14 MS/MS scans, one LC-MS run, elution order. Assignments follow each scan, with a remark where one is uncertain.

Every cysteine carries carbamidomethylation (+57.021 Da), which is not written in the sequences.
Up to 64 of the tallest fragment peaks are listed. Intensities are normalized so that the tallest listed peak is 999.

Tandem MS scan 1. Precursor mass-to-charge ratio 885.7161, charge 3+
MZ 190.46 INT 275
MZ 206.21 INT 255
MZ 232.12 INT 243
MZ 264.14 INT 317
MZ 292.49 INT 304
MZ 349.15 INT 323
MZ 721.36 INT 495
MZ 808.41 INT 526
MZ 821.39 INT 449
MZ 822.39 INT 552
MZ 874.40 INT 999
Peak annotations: y8 874.40; b7 721.36; b8 808.41
Proposed peptides:
  AELNGHVSPSNSDDNNESSSNSQHK with an M+1 precursor (prob. 0.40)
  AELNGHVSPSN[Deamidated]SDDNNESSSNSQHK (prob. 0.05)
  AELNGHVSPSNSDDN[Deamidated]NESSSNSQHK (prob. 0.05)
  something else (prob. 0.50)
Either deamidation, or the instrument picked a heavier isotope.

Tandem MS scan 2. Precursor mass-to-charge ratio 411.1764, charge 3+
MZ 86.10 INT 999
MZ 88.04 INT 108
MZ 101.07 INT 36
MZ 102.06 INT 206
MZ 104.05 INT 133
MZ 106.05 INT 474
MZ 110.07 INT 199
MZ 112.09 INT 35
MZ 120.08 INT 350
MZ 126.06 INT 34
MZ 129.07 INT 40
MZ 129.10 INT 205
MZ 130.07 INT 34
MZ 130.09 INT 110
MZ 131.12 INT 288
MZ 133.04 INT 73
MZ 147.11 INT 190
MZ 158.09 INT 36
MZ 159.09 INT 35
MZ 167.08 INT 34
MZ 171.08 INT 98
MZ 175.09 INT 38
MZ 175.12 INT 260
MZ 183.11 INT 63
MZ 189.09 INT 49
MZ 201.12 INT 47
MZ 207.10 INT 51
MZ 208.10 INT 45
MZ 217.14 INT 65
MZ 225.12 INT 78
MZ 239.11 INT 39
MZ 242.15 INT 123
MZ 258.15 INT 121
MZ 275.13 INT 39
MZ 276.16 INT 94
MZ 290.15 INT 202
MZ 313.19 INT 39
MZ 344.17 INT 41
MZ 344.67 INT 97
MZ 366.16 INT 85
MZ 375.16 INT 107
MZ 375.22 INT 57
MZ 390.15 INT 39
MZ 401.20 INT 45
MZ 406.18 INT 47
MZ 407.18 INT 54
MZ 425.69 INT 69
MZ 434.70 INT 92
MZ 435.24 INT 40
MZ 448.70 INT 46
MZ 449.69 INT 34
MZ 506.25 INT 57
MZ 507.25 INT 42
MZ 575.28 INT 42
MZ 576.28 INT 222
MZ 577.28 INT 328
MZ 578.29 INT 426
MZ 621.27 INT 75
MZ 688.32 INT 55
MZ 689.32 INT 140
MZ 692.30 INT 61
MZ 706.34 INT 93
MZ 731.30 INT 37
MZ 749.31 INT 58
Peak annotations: y1 106.05; y2 207.10; b7 749.31; b7++ 375.16; b8++ 448.70; y1-H2O 88.04; y2-H2O 189.09; b7-H2O 731.30; b7-H2O++ 366.16; a2 129.10; immonium E 102.06; immonium H 110.07; immonium F 120.08; immonium C(cam) 133.04
Proposed peptides:
  VGCHHGTFETS (prob. 0.55)
  something else (prob. 0.45)

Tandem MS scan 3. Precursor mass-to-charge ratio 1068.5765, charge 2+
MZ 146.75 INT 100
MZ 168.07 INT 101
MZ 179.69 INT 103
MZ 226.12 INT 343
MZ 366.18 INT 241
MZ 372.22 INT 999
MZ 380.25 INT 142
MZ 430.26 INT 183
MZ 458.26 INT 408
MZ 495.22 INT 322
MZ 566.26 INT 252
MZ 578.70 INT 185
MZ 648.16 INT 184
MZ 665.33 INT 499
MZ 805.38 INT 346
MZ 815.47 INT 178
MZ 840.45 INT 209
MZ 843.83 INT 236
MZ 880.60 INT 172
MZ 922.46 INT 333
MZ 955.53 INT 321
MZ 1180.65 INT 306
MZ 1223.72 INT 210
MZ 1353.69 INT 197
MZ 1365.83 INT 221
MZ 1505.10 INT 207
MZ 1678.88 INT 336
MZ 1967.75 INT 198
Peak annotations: y3 372.22; y9 955.53; y13 1353.69; b4 458.26; b11 1180.65; y8-H2O 840.45; a4 430.26
Proposed peptides:
  KTEVPVQAQAQPAQSTVPQK with an M+1 precursor (prob. 0.45)
  KTEVPVQAQ[Deamidated]AQPAQSTVPQK (prob. 0.05)
  something else (prob. 0.50)
Either deamidation, or the instrument picked a heavier isotope.

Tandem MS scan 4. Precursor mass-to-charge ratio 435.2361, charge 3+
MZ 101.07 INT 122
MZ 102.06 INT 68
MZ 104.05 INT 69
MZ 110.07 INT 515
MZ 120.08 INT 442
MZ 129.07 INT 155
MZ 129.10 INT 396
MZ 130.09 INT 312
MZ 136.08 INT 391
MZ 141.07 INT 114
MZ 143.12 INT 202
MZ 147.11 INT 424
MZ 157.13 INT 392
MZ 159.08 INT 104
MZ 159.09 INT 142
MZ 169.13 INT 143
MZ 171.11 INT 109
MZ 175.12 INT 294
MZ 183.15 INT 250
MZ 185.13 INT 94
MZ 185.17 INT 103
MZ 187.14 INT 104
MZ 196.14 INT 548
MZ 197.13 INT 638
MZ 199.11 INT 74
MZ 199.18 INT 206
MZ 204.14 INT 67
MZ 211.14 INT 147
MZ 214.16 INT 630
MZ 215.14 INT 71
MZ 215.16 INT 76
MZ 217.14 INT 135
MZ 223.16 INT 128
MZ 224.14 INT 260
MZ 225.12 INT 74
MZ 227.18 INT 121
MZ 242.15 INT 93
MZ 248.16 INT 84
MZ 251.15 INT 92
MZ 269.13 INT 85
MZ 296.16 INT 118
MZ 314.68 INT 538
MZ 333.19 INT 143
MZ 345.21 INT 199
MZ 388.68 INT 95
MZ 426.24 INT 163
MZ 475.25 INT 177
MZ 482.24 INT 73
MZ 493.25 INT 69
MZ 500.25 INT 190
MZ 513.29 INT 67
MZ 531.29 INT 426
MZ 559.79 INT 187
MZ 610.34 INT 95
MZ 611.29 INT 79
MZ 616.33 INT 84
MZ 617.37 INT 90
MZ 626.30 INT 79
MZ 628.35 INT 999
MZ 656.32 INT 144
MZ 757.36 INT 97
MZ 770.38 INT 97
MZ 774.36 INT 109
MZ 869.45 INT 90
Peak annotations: y1 147.11; y2 248.16; y3 345.21; y9++ 559.79; y10++ 616.33; b2 185.13; y1-H2O 129.10; y1-NH3 130.09; b3-H2O 296.16; a2 157.13; immonium E 102.06; immonium M 104.05; immonium Y 136.08
Proposed peptides:
  ALERPPMYPTK with an M+1 precursor (prob. 0.85)
  something else (prob. 0.15)

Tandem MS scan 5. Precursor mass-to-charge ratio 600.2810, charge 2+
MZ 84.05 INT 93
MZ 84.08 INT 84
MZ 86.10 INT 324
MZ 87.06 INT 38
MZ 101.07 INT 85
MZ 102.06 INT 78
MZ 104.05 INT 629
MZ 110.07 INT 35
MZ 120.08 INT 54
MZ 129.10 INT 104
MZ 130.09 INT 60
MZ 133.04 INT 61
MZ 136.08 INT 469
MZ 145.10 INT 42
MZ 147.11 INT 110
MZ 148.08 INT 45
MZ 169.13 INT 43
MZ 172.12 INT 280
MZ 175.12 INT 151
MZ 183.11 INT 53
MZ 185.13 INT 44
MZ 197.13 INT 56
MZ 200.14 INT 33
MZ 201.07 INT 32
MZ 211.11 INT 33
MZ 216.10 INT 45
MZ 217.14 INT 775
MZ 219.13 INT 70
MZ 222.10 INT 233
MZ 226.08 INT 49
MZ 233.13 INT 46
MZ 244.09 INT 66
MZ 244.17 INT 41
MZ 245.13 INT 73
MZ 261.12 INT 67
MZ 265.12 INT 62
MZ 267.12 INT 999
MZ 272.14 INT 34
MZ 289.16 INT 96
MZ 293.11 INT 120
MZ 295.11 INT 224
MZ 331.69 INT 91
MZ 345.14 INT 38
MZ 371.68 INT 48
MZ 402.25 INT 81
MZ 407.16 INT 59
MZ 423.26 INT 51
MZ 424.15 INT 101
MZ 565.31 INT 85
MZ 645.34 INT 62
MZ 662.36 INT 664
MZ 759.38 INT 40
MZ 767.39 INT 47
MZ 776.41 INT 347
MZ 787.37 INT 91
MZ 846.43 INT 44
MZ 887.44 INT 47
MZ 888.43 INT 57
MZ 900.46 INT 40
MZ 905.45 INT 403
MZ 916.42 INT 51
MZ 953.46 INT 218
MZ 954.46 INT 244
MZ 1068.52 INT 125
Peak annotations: y1 175.12; y2 289.16; y3 402.25; y4 565.31; y5 662.36; y5++ 331.69; y6 776.41; y7 905.45; y8 1068.52; b2 295.11; b3 424.15; y2-NH3 272.14; y5-NH3 645.34; y6-NH3 759.38; y7-H2O 887.44; a2 267.12; int(EN-CO) 216.10; int(EN-H2O) 226.08; int(PY-CO) 233.13; int(EN) 244.09; int(PY) 261.12; int(YE-CO) 265.12; int(YE) 293.11; int(YEN) 407.16; immonium E-H2O 84.05; immonium L/I 86.10; immonium N 87.06; immonium E 102.06; immonium M 104.05; immonium Y 136.08
Proposed peptides:
  MYENPYINR (prob. 0.99)

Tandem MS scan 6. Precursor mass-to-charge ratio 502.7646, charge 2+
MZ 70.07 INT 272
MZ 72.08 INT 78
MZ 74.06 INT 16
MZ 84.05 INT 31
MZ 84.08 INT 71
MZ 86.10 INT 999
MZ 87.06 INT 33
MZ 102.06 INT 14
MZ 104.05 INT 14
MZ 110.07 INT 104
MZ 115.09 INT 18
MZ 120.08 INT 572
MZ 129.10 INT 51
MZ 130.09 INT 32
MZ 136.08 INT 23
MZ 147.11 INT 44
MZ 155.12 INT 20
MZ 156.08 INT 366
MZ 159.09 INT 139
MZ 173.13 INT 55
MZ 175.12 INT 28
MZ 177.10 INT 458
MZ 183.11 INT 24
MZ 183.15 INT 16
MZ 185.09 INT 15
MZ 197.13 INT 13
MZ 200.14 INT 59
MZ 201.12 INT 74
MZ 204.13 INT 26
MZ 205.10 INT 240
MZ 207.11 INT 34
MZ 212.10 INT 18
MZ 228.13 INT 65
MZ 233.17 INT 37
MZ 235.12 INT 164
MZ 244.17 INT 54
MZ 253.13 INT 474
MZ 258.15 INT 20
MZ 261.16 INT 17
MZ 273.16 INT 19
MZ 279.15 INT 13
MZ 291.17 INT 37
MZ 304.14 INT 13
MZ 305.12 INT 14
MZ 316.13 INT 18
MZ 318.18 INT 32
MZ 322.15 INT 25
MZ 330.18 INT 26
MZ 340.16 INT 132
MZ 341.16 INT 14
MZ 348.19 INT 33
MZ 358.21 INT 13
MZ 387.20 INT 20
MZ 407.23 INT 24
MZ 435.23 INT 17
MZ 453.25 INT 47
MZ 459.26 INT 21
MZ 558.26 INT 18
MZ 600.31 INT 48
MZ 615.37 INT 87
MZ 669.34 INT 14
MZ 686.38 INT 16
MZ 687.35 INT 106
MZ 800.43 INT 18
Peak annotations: y1 156.08; y2 253.13; y3 340.16; y4 453.25; y5 600.31; y6 687.35; y7 800.43; b2 205.10; b3 318.18; y2-H2O 235.12; y3-H2O 322.15; y6-H2O 669.34; b4-H2O 387.20; a2 177.10; int(LS-CO) 173.13; int(LS-H2O) 183.11; int(SP) 185.09; int(LS) 201.12; int(FL-CO) 233.17; int(FL) 261.16; int(FLS-H2O) 330.18; int(FLS) 348.19; immonium P 70.07; immonium L/I 86.10; immonium H 110.07; immonium F 120.08
Proposed peptides:
  GFLSFISPH (prob. 0.99)

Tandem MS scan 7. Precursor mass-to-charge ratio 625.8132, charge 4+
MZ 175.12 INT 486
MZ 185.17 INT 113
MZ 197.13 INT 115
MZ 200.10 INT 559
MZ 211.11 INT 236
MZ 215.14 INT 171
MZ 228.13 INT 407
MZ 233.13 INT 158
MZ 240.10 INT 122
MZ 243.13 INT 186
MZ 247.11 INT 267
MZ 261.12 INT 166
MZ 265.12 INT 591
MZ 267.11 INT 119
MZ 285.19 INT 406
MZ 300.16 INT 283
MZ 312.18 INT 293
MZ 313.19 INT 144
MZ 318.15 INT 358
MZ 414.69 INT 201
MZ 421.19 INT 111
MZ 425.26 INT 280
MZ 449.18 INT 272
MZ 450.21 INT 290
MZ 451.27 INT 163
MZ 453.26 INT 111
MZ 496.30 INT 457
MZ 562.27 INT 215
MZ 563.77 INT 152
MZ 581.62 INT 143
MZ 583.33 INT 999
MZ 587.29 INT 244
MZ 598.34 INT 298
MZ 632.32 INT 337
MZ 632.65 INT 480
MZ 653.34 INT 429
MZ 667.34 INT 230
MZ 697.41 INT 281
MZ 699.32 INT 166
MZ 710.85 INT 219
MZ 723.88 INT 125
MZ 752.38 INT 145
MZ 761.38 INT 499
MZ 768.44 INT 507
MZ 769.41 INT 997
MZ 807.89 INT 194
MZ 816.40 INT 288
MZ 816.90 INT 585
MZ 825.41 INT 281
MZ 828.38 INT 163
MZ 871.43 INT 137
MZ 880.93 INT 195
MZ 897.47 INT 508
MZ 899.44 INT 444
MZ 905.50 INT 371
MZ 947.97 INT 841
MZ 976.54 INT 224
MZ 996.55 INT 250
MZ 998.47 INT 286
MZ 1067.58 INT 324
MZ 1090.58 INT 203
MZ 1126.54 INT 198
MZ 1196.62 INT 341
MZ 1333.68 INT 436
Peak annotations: y1 175.12; y2 312.18; y3 425.26; y4 496.30; y5 583.33; y6 769.41; y7 897.47; y8 996.55; y9 1067.58; y10 1196.62; y11 1333.68; y11++ 667.34; y12++ 723.88; y16++ 947.97; y16+++ 632.32; b3 200.10; b4 313.19; y6-NH3 752.38; b6-H2O 587.29; a4 285.19; int(IE-CO) 215.14; int(VQ) 228.13; int(YP-CO) 233.13; int(IE) 243.13; int(YP) 261.12; int(GIE) 300.16; int(YPG) 318.15; int(PGYM) 449.18; int(PGYMI) 562.27; y16+++ isotope 632.65
Proposed peptides:
  AAGIEYPGYMIHEAVQWSAIHR with an M+1 precursor (prob. 0.99)

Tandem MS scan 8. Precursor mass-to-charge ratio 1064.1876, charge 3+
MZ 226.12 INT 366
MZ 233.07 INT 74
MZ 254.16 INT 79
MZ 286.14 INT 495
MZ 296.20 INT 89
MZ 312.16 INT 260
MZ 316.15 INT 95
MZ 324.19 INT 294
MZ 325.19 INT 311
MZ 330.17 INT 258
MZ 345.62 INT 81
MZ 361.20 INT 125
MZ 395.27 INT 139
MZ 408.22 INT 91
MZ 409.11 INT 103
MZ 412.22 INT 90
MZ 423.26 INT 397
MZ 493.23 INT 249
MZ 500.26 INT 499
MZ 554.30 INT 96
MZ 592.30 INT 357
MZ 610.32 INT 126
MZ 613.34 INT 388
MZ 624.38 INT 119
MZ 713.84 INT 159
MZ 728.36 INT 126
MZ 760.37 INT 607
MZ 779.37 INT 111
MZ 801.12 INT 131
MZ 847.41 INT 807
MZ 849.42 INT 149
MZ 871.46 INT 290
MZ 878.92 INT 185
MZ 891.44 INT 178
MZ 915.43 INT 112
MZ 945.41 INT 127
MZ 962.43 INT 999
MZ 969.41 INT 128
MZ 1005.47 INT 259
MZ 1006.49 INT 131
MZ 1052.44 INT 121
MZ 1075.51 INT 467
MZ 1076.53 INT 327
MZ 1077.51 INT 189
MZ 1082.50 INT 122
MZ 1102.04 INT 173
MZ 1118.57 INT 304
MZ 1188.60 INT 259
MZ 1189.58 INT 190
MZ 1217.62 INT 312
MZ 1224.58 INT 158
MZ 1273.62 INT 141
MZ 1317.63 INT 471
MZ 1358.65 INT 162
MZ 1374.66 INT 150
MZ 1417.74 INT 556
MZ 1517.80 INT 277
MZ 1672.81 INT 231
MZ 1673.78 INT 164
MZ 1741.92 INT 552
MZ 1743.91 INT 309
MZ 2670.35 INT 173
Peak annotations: y2 361.20; y6 760.37; y7 847.41; y8 962.43; y9 1075.51; y10 1188.60; y11 1317.63; b3 330.17; b4 493.23; b5 592.30; b15++ 779.37; b16 1672.81; y8-NH3 945.41; b3-H2O 312.16; b14-H2O++ 713.84; b17-NH3++ 878.92; int(SLD) 316.15
Proposed peptides:
  DTLYVIGGHDGTQSLDTVEILDSPSSQWR with an M+1 precursor (prob. 0.90)

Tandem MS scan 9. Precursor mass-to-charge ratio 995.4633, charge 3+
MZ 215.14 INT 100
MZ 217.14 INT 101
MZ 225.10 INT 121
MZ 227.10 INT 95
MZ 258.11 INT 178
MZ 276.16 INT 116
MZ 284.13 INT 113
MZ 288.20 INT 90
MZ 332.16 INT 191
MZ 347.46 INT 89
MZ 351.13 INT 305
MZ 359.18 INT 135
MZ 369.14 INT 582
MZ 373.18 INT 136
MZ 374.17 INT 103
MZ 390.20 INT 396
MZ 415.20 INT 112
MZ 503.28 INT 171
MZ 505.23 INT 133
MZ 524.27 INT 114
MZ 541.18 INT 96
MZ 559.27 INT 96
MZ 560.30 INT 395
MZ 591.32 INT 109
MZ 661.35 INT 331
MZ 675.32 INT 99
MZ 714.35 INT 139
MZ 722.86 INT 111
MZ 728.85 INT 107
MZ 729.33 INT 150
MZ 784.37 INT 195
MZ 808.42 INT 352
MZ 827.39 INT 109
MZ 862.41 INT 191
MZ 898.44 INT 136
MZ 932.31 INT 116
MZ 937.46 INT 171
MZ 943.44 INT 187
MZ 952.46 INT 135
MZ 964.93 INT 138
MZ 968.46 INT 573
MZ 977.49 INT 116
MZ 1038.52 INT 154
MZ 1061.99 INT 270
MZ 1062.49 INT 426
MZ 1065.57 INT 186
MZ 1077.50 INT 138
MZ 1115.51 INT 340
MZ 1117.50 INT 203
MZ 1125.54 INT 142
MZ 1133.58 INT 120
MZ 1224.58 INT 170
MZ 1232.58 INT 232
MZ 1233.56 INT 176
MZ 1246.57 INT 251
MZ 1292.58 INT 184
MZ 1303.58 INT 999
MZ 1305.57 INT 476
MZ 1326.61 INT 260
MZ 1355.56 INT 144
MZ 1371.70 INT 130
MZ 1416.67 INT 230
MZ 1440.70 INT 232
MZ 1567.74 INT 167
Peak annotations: y2 276.16; y3 390.20; y4 503.28; y5 560.30; y6 661.35; y7 808.42; y8 968.46; y9 1115.51; y10 1246.57; y11 1303.58; y12 1416.67; b3 258.11; b6 559.27; b11 1224.58; b14 1567.74; b14++ 784.37; y3-NH3 373.18
Proposed peptides:
  AEGSTLNWDHITNQIGMFCFTGINEK with an M+1 precursor (prob. 0.98)

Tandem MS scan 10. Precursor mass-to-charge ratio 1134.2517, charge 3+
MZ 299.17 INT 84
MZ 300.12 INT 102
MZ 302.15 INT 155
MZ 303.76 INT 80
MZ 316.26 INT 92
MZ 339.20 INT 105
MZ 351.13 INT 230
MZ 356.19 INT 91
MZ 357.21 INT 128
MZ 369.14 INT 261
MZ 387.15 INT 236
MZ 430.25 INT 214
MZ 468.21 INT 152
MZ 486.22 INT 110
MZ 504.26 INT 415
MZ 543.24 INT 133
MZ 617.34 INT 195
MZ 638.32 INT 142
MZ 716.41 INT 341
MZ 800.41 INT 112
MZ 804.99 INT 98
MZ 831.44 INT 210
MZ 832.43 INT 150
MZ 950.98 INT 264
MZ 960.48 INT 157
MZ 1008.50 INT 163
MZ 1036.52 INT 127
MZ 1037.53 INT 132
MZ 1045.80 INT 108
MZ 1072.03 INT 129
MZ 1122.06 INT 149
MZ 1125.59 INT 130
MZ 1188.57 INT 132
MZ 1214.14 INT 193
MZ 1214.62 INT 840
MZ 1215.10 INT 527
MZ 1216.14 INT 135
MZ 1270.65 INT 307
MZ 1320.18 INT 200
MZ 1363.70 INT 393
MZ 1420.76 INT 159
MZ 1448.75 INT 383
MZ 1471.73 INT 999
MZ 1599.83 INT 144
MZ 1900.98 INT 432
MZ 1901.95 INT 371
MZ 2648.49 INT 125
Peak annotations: y4 504.26; y5 617.34; y6 716.41; y7 831.44; y8 960.48; y12 1471.73; y13 1599.83; y13++ 800.41; y16 1900.98; y16++ 950.98; y18++ 1036.52; y19++ 1072.03; y23++ 1270.65; y24++ 1320.18; y25++ 1363.70; b28++ 1448.75; b3-H2O 300.12; b4-H2O 387.15; b5-H2O 486.22; b6-H2O 543.24; int(LGQ) 299.17; int(PGF) 302.15; int(GQVA) 356.19; int(SVGL) 357.21; int(PGFK) 430.25
Proposed peptides:
  ESTSVGLSVLGQVAGNPGFKPWEVEDVLPTMR with an M+1 precursor (prob. 0.90)

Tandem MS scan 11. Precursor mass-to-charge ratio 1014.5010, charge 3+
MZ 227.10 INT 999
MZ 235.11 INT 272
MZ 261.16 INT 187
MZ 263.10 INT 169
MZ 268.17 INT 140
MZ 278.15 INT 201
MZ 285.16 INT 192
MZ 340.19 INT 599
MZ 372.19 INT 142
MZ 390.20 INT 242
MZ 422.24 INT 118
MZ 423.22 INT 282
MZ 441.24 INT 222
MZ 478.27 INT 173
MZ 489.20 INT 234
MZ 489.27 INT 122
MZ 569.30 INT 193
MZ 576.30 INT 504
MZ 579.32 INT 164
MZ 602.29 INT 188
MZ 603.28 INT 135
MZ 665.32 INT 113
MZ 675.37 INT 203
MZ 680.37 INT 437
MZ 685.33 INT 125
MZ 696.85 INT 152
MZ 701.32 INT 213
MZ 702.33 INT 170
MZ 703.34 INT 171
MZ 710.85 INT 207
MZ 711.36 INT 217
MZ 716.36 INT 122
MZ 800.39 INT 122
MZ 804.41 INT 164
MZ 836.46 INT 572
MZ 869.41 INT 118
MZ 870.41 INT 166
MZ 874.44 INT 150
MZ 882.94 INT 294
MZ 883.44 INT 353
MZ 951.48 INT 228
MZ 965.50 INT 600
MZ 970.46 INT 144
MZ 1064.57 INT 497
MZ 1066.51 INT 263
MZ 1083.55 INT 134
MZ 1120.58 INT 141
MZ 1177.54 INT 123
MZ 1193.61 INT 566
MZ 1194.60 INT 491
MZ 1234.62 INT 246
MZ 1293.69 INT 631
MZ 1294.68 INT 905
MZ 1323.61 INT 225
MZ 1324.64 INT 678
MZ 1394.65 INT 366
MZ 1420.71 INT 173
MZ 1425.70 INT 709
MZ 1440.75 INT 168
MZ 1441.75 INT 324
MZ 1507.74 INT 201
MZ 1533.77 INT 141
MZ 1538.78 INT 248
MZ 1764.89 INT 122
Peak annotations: y2 261.16; y3 390.20; y4 489.27; y5 576.30; y6 675.37; y7 804.41; y8 951.48; y9 1066.51; y11 1323.61; y12 1394.65; y13 1507.74; b3 285.16; b10 1120.58; b11 1234.62; b12 1420.71; b12++ 710.85; b13 1533.77; y3-H2O 372.19; y10-NH3 1177.54; b12-NH3++ 702.33; b12++ isotope 711.36
Proposed peptides:
  GNILNQHTLENWLLAEQDFEVSVENK with an M+1 precursor (prob. 0.85)
  something else (prob. 0.15)

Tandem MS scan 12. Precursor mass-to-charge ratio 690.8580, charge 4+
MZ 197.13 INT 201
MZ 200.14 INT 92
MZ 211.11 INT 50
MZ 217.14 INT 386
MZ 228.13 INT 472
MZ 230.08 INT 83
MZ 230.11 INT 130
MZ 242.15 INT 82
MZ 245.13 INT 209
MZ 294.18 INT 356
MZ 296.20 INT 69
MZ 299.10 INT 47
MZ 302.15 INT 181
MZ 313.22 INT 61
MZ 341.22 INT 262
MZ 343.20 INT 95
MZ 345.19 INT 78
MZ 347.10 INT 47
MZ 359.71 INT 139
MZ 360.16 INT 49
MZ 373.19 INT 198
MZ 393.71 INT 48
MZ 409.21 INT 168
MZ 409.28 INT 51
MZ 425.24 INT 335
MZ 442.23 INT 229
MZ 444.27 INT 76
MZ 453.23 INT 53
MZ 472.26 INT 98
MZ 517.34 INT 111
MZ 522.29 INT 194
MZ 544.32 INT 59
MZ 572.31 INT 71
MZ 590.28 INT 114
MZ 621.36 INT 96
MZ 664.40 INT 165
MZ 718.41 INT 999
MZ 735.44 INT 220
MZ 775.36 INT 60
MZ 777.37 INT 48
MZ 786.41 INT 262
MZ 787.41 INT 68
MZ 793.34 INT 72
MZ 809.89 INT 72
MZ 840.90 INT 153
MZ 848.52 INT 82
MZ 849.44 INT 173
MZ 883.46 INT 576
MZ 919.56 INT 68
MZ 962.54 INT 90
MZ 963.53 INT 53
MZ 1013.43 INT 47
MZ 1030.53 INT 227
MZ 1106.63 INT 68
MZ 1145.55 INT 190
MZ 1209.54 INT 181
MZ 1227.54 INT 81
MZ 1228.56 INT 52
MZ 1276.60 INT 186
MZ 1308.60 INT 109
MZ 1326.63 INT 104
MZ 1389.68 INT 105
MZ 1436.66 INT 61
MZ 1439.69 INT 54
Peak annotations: y2 294.18; y3 409.21; y4 522.29; y5 621.36; y6 718.41; y6++ 359.71; y8 962.54; b2 245.13; b3 302.15; b4 373.19; b5 472.26; b8 775.36; b17-H2O++ 840.90; a2 217.14; a4 345.19; a5 444.27; int(GAV) 228.13; int(LGA) 242.15; int(LGAV) 341.22; int(PVID) 425.24; int(PVIDF) 572.31
Proposed peptides:
  MLGAVSDTLTDAGHDLTVLMPVIDFK with an M+1 precursor (prob. 0.90)

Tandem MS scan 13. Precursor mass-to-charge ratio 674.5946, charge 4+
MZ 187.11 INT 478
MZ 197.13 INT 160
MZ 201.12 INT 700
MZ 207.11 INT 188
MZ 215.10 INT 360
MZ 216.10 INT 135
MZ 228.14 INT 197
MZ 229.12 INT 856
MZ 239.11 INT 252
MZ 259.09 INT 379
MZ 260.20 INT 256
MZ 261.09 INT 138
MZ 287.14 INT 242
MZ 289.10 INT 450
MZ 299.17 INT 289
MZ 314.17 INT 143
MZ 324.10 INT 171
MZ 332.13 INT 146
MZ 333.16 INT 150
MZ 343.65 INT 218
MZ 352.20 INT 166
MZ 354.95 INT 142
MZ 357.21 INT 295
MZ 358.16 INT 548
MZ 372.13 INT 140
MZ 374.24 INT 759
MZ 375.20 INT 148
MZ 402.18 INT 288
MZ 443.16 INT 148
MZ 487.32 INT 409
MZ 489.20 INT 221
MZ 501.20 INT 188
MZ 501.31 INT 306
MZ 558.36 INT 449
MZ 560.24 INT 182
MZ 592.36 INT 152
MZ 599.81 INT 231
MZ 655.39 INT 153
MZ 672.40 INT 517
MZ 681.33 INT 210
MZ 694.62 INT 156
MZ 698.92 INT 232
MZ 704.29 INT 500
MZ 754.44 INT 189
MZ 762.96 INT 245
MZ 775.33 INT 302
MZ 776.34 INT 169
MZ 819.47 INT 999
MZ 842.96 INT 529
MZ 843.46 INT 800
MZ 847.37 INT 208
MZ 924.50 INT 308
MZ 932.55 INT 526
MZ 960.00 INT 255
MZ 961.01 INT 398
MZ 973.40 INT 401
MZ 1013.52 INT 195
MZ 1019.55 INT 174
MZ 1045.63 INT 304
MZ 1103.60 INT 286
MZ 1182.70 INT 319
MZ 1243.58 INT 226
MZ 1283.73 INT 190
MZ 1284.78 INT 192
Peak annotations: y2 260.20; y3 374.24; y4 487.32; y5 558.36; y6 672.40; y7 819.47; y8 932.55; y9 1045.63; y10 1182.70; y11 1283.73; y12++ 698.92; y13++ 762.96; y14++ 842.96; y15++ 924.50; y16++ 960.00; b2 229.12; b3 358.16; b4 489.20; b5 560.24; b7 704.29; b8 775.33; y3-NH3 357.21; y6-NH3 655.39; y13-NH3++ 754.44; a2 201.12; int(ASG) 216.10; int(IN) 228.14; int(TH) 239.11; int(EE) 259.09; int(EM) 261.09; int(ASGA) 287.14; int(CQ) 289.10; int(NAI) 299.17; int(YC) 324.10; int(EMA) 332.13; int(FNA) 333.16; int(LTH) 352.20; int(LFN) 375.20; int(CQL) 402.18; y14++ isotope 843.46
Proposed peptides:
  VEEMASGAAYCQLTHLLFNAINLK with an M+2 precursor (prob. 0.99)

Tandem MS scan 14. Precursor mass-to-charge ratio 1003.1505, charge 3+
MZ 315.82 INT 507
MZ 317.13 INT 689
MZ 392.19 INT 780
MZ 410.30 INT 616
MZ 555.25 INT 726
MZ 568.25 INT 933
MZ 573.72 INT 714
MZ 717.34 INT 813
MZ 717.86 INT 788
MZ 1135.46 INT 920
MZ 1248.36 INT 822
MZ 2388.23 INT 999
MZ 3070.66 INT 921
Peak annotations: y3 392.19; y4 555.25; b3 317.13; b6 568.25
Proposed peptides:
  GVCGPPPPSGSAVAQAILNVMDGFEYNMK with an M+1 precursor (prob. 0.55)
  something else (prob. 0.45)

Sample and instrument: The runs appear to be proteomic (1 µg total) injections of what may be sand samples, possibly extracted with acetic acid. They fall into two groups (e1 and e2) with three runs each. Digestion enzyme: trypsin. Fragmentation was done with HCD.